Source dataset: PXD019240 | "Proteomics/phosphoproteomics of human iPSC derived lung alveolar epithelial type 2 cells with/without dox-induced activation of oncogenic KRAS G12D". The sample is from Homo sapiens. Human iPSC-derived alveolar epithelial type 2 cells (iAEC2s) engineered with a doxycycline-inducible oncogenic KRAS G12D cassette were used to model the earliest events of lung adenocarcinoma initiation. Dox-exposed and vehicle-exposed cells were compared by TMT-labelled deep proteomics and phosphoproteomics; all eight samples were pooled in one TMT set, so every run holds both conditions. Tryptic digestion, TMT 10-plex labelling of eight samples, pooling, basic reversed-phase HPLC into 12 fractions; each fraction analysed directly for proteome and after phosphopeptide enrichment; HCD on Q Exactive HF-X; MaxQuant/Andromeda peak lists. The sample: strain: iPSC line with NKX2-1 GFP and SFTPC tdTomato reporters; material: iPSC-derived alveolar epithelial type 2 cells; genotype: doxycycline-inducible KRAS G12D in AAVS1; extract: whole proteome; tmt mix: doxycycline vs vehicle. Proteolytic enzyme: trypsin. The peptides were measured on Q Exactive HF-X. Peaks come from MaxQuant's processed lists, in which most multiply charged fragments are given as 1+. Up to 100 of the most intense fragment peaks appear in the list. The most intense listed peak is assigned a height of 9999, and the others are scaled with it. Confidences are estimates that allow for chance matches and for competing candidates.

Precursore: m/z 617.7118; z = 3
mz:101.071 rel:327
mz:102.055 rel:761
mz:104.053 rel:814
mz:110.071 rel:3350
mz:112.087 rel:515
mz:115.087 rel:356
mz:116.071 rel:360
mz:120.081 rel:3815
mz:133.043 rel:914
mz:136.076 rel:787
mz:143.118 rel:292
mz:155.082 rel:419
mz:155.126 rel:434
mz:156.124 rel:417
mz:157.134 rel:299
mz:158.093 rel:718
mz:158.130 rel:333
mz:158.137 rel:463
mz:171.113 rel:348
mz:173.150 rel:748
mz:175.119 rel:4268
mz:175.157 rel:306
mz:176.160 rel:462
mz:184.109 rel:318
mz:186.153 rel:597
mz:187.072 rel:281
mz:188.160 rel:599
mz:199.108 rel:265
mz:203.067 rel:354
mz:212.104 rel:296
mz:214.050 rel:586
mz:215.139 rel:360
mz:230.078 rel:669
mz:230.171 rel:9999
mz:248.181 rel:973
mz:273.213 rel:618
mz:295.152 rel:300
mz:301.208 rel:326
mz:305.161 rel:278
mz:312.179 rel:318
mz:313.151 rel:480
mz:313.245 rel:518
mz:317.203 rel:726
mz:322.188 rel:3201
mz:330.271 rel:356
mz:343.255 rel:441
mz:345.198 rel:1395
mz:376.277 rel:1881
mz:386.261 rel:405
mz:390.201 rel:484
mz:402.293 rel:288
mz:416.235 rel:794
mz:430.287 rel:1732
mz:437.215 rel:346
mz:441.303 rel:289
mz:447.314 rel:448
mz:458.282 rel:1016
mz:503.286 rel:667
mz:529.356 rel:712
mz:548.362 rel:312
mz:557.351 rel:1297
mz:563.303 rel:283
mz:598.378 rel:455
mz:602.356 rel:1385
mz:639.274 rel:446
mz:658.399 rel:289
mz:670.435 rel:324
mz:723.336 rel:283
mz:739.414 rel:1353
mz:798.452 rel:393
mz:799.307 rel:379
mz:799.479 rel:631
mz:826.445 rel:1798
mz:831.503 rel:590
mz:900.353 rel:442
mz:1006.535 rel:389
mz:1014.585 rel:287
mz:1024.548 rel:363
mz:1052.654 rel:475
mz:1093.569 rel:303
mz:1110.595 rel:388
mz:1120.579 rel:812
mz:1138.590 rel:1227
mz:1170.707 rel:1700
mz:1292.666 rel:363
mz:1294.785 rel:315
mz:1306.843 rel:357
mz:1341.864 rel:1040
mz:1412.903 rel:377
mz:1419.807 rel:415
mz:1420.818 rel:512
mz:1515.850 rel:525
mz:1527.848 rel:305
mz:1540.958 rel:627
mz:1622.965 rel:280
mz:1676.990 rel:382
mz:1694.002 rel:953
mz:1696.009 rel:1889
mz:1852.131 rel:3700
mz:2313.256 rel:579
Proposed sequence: (tmt)-DLVIEALK(tmt)AQHR
Posterior probability: 99%
PTMs: a TMT 6/10/11-plex tag on the N-terminus and a TMT 6/10/11-plex tag on K8 | Elemental formula: C77[13C]8H145N21[15N]2O22 | Calculated mass: 1850.1144 Da | Protein: CTTNBP2 N-terminal-like protein (CTTNBP2NL, Q9P2B4) | Protein positions: 26-37 | Taxon: Homo sapiens | Precursor neutral mass: 1850.114 Da | Stretches of unproven order: A6-Q10
Identified fragments: 101.071 imm(Q) | 102.055 imm(E) | 110.071 imm(H) | 112.087 imm(R-NH3) | 158.093 y1-NH3 | 175.119 y1 | 230.171 intact tag | 295.152 y2-NH3 | 312.179 y2 | 317.203 a1 | 345.198 b1 | 430.287 a2 | 458.282 b2 | 529.356 a3 | 557.351 b3 | 670.435 b4 | 799.479 b5 | 1052.654 y7 | 1294.785 y9